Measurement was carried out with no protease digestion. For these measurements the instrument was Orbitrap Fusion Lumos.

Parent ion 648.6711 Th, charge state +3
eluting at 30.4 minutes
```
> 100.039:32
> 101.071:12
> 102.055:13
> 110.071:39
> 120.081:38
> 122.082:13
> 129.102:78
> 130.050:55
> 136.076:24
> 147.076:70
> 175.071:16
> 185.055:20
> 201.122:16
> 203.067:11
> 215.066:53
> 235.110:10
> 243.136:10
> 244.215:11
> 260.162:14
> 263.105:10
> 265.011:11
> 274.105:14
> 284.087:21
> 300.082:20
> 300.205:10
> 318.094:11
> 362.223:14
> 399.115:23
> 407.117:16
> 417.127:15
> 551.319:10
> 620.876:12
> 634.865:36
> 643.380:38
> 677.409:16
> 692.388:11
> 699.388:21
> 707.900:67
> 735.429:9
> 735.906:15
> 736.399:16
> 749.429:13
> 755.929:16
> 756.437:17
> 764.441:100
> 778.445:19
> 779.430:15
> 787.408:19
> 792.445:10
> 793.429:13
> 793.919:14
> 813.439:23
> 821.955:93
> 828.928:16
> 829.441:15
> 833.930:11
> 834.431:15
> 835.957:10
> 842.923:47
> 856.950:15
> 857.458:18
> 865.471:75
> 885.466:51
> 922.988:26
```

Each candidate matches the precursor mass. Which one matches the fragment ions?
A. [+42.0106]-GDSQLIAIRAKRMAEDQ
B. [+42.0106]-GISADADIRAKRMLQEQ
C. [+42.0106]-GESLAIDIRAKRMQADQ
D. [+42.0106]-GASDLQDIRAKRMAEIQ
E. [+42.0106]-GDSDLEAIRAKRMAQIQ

E.

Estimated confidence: 99%
Fragment ions: 147.076 (y1) | 260.162 (y2) | 551.319 (y9++) | 643.380 (y11++) | 707.900 (y12++) | 764.441 (y13++) | 821.955 (y14++) | 865.471 (y15++) | 922.988 (y16++) | 100.039 (b1) | 215.066 (b2) | 417.127 (b4) | 842.923 (b15++) | 130.050 (y1-NH3) | 243.136 (y2-NH3) | 857.458 (y7-NH3) | 634.865 (y11-NH3++) | 699.388 (y12-NH3++) | 755.929 (y13-NH3++) | 813.439 (y14-NH3++) | 856.950 (y15-NH3++) | 284.087 (b3-H2O) | 399.115 (b4-H2O) | 274.105 (a3) | 175.071 (int DS-CO) | 185.055 (int DS-H2O) | 203.067 (int DS) | 300.082 (int DSD-H2O) | 318.094 (int DSD) | 101.071 (immonium Q) | 102.055 (immonium E) | 756.437 (y13-NH3++ isotope)